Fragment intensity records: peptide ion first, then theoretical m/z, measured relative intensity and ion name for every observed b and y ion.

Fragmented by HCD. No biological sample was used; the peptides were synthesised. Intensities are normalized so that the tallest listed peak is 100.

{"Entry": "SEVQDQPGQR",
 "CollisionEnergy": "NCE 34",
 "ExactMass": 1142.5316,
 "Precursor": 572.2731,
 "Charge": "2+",
 "msms": [[175.119,8,"y1"],[217.082,100,"b2"],[303.178,2,"y2"],[316.150,20,"b3"],[360.199,10,"y3"],[414.702,9,"y7^2"],[444.209,4,"b4"],[457.252,100,"y4"],[464.236,12,"y8^2"],[559.236,6,"b5"],[585.310,41,"y5"],[687.294,4,"b6"],[700.337,75,"y6"],[828.396,65,"y7"],[927.464,31,"y8"]]}

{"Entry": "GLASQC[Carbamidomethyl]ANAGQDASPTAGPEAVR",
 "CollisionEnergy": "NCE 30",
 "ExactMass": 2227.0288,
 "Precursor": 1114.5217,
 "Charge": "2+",
 "msms": [[171.113,8,"b2"],[175.119,16,"y1"],[242.150,10,"b3"],[274.187,7,"y2"],[329.182,6,"b4"],[345.224,12,"y3"],[457.241,5,"b5"],[474.267,3,"y4"],[571.320,20,"y5"],[617.271,6,"b6"],[628.341,54,"y6"],[688.308,4,"b7"],[699.378,18,"y7"],[802.351,4,"b8"],[873.388,12,"b9"],[897.479,100,"y9"],[984.511,47,"y10"],[1055.548,36,"y11"],[1170.575,29,"y12"],[1173.495,1,"b12"],[1298.634,9,"y13"],[1331.564,2,"b14"],[1355.655,55,"y14"],[1426.692,20,"y15"],[1540.735,20,"y16"],[1611.772,12,"y17"],[1771.803,7,"y18"]]}

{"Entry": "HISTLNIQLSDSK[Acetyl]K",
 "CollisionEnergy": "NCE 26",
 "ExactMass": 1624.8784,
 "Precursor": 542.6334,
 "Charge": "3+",
 "msms": [[147.113,2,"y1"],[251.150,5,"b2"],[276.661,5,"b5^2"],[303.658,2,"y5^2"],[317.218,4,"y2"],[333.682,10,"b6^2"],[338.182,1,"b3"],[360.200,7,"y6^2"],[390.224,23,"b7^2"],[404.250,13,"y3"],[424.230,3,"y7^2"],[439.230,10,"b4"],[454.253,5,"b8^2"],[480.772,6,"y8^2"],[510.795,4,"b9^2"],[519.277,17,"y4"],[552.314,18,"b5"],[606.309,65,"y5"],[666.357,100,"b6"],[719.393,76,"y6"],[779.441,24,"b7"],[847.452,23,"y7"],[907.500,20,"b8"],[960.536,4,"y8"]]}

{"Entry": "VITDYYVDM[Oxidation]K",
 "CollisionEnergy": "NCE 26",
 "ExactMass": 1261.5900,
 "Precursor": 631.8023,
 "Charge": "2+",
 "msms": [[147.113,1,"y1"],[213.160,42,"b2"],[294.148,13,"y2"],[314.207,6,"b3"],[409.175,11,"y3"],[417.689,2,"y6^2"],[429.234,4,"b4"],[508.244,9,"y4"],[525.726,6,"y8^2"],[582.268,3,"y9^2"],[592.298,2,"b5"],[671.307,14,"y5"],[755.361,2,"b6"],[834.370,16,"y6"],[949.397,16,"y7"],[1050.445,100,"y8"],[1163.529,5,"y9"]]}

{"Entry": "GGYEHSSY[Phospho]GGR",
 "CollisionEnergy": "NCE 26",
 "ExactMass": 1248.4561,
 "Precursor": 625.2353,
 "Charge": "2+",
 "msms": [[175.119,6,"y1"],[278.114,7,"b3"],[289.162,6,"y3"],[407.156,7,"b4"],[422.161,82,"y7^2"],[486.682,29,"y8^2"],[532.192,12,"y4"],[544.215,56,"b5"],[568.214,31,"y9^2"],[596.725,6,"y10^2"],[619.224,29,"y5"],[631.247,18,"b6"],[706.256,100,"y6"],[843.315,53,"y7"],[972.357,6,"y8"],[1075.352,6,"b10"]]}

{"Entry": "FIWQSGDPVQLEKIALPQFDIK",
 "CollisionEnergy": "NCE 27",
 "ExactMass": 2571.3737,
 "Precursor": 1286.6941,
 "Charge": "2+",
 "msms": [[260.197,15,"y2"],[261.160,4,"b2"],[375.224,4,"y3"],[522.292,4,"y4"],[575.298,7,"b4"],[747.404,100,"y6"],[834.378,19,"b7"],[860.488,19,"y7"],[870.009,19,"y15^2"],[931.525,22,"y8"],[1030.499,7,"b9"],[1044.609,7,"y9"],[1063.578,7,"y19^2"],[1156.618,19,"y20^2"],[1157.099,26,"b20^2"],[1158.558,4,"b10"],[1172.704,7,"y10"],[1271.642,4,"b11"],[1301.746,7,"y11"],[1400.684,4,"b12"],[1414.830,7,"y12"],[1542.889,4,"y13"],[1641.864,11,"b14"],[1712.901,7,"b15"],[1739.010,26,"y15"],[1825.985,26,"b16"]]}

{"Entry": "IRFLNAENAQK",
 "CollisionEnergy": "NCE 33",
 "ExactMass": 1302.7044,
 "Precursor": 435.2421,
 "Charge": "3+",
 "msms": [[147.113,29,"y1"],[209.134,3,"b3^2"],[270.192,49,"b2"],[275.171,24,"y2"],[322.698,8,"b5^2"],[346.208,33,"y3"],[358.216,7,"b6^2"],[417.261,61,"b3"],[460.251,88,"y4"],[515.277,3,"b9^2"],[530.345,75,"b4"],[589.294,38,"y5"],[595.817,3,"y10^2"],[644.388,100,"b5"],[660.331,31,"y6"],[715.425,38,"b6"],[774.374,8,"y7"],[844.468,9,"b7"],[958.510,2,"b8"]]}

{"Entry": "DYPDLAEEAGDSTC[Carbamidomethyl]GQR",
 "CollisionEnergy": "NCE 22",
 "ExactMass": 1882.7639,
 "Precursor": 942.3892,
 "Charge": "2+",
 "msms": [[175.119,3,"y1"],[279.098,3,"b2"],[360.199,3,"y3"],[491.177,3,"b4"],[520.230,3,"y4"],[604.261,11,"b5"],[621.277,5,"y5"],[675.298,11,"b6"],[708.309,7,"y6"],[803.344,100,"y15^2"],[804.341,7,"b7"],[823.336,6,"y7"],[880.358,24,"y8"],[884.876,1,"y16^2"],[933.384,25,"b8"],[951.395,17,"y9"],[1004.421,13,"b9"],[1061.442,3,"b10"],[1080.438,12,"y10"],[1176.469,1,"b11"],[1209.480,16,"y11"],[1280.517,12,"y12"],[1393.601,2,"y13"]]}

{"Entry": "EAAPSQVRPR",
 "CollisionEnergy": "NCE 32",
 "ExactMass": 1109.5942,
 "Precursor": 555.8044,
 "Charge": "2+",
 "msms": [[175.119,7,"y1"],[201.087,28,"b2"],[272.124,7,"b3"],[272.172,20,"y2"],[328.204,1,"y5^2"],[420.246,100,"y7^2"],[428.273,4,"y3"],[455.764,42,"y8^2"],[491.283,68,"y9^2"],[527.341,4,"y4"],[655.400,2,"y5"],[742.432,5,"y6"],[839.485,34,"y7"],[910.522,4,"y8"],[936.490,3,"b9"]]}

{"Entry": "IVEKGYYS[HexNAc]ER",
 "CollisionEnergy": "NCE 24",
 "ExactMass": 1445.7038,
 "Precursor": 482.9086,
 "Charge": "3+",
 "msms": [[175.119,19,"y1"],[213.160,100,"b2"],[304.162,4,"y2"],[342.202,31,"b3"],[470.297,15,"b4"],[527.319,8,"b5"],[553.262,4,"y7^2"],[594.273,5,"y3"],[617.783,58,"y8^2"],[667.317,37,"y9^2"],[690.382,12,"b6"],[853.445,4,"b7"],[977.421,4,"y6"]]}

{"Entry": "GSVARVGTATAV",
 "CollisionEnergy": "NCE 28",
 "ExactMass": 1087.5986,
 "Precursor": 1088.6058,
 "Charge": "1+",
 "msms": [[315.166,21,"b4"],[471.267,89,"b5"],[570.336,37,"b6"],[618.346,32,"y7"],[728.405,26,"b8"],[799.442,32,"b9"],[900.490,37,"b10"],[971.527,100,"b11"]]}

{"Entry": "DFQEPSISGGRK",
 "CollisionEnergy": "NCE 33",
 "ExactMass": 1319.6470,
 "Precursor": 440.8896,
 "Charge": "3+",
 "msms": [[147.113,2,"y1"],[209.132,2,"y4^2"],[252.648,9,"y5^2"],[263.103,14,"b2"],[309.190,4,"y6^2"],[352.706,5,"y7^2"],[360.235,3,"y3"],[391.161,5,"b3"],[401.233,57,"y8^2"],[417.257,26,"y4"],[465.754,2,"y9^2"],[504.289,100,"y5"],[520.204,5,"b4"],[529.783,3,"y10^2"],[617.373,21,"y6"],[704.405,28,"y7"],[801.458,61,"y8"],[930.500,2,"y9"]]}

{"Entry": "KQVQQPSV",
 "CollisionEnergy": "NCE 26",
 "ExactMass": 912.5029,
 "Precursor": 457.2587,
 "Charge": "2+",
 "msms": [[118.086,13,"y1"],[205.118,12,"y2"],[242.648,3,"b4^2"],[257.161,5,"b2"],[302.171,100,"y3"],[306.677,18,"b5^2"],[355.203,5,"b6^2"],[356.229,17,"b3"],[398.719,13,"b7^2"],[430.230,9,"y4"],[484.288,19,"b4"],[558.288,3,"y5"],[612.346,95,"b5"],[657.357,1,"y6"],[709.399,1,"b6"],[796.431,20,"b7"]]}